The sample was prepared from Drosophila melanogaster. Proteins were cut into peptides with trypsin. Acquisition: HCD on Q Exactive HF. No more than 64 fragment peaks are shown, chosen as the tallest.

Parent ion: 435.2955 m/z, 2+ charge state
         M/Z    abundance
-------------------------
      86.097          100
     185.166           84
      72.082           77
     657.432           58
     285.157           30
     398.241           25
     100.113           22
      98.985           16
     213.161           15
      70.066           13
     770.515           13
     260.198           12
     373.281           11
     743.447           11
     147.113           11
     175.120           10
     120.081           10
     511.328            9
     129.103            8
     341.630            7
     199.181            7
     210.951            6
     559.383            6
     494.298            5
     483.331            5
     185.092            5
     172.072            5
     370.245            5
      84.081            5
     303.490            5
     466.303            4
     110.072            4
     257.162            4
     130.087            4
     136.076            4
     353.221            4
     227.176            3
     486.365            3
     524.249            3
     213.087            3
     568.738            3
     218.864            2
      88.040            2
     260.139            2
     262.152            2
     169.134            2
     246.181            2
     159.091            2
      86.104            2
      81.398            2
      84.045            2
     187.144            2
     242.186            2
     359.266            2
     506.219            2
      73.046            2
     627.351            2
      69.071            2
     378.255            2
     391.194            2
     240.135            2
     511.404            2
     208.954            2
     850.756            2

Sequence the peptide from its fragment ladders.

Precursor at m/z 435.2955 and 2+, hence neutral mass 868.576 Da.

y ladder as read from the C-terminus, with water plus a proton (19.018) as the base:
y1 147.113: +128.095 = K
y2 260.198: +113.085 = L/I
y3 373.281: +113.083 = L/I
y4 486.365: +113.084 = L/I
y6 657.432: +171.067 = a gap (could be G + N, in either order)
y7 770.515: +113.083 = L/I
Between the last y ion and the whole peptide (MH+): 99.07 = V

These singly charged ions give only part of the sequence: VL(171.067 Da)LLLK. L is written for L/I.

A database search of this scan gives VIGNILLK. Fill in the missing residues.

171.067 Da is GN, whose residues add up to 171.064.
Its calculated mass is 868.575 Da, and the precursor gives 868.576.

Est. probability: 0.99
Peak assignments:
m/z 147.11: y1 +K
m/z 260.20: y2 +L
m/z 373.28: y3 +L
m/z 486.37: y4 +I
m/z 657.43: y6 +GN
m/z 770.52: y7 +I
m/z 213.16: b2 +VI
m/z 129.10: y1-H2O
m/z 130.09: y1-NH3
m/z 185.17: a2
m/z 242.19: a3
m/z 172.07: internal-GN
m/z 199.18: internal-IL-CO
m/z 227.18: internal-IL
m/z 285.16: internal-IGN
m/z 398.24: internal-IGNI
m/z 72.08: immonium V
m/z 84.08: immonium K-NH3
m/z 86.10: immonium L/I